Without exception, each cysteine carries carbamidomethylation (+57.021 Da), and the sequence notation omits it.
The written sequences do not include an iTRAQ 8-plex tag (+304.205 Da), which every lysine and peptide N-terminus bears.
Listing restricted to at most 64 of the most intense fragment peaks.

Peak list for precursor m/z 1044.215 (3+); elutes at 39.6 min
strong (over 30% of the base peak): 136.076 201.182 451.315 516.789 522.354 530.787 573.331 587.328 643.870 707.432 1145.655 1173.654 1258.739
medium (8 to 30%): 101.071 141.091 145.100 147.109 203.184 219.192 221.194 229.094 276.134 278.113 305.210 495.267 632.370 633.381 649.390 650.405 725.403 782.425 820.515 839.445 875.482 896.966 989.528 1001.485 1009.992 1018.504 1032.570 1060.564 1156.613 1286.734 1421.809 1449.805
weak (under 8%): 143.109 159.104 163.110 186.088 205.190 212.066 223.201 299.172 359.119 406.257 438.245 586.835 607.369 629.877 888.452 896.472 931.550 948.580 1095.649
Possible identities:
1. TSRPENAIIYNNNEDFQIGQAK - very high, 99%
Chemical formula: C122[13C]14H216N38[15N]2O44 | Share of listed intensity explained: 75% | Protein match: Transketolase (TKT, A0A8C2SJN3) | Protein's organism: Capra hircus | Order not fixed by the main ion series: S2-R3, P4-E5, E14-D15
Peak assignments:
  101.071 Q immonium
  136.076 Y immonium
  186.088 internal-NA
  229.094 internal-NN
  276.134 internal-FQ
  278.113 internal-YN
  299.172 internal-NAI
  305.210 cleaved tag
  359.119 internal-NED
  406.257 b1
  438.245 b5^2+
  451.315 y1
  495.267 b6^2+
  522.354 y2
  530.787 b7^2+
  587.328 b8^2+
  632.370 b3-NH3
  633.381 y3-NH3
  643.870 b9^2+
  649.390 b3
  650.405 y3
  707.432 y4
  725.403 b10^2+
  782.425 b11^2+
  820.515 y5
  839.445 b12^2+
  875.482 b5
  896.472 b13^2+
  931.550 y6-NH3
  948.580 y6
  989.528 b6
  1009.992 b15-NH3^2+
  1018.504 b15^2+
  1032.570 a7
  1060.564 b7
  1095.649 y7
  1145.655 a8
  1156.613 b8-NH3
  1173.654 b8
  1258.739 a9
  1286.734 b9
  1421.809 a10
  1449.805 b10

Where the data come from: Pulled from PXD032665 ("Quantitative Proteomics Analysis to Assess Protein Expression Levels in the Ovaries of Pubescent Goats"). Organism of origin: Capra hircus. Conditions of this sample: strain: Anhui white goat; material: ovary; itraq mix: prepubertal and pubertal ovaries. Digestion protease: trypsin. What were the spectra measured on? Q Exactive HF.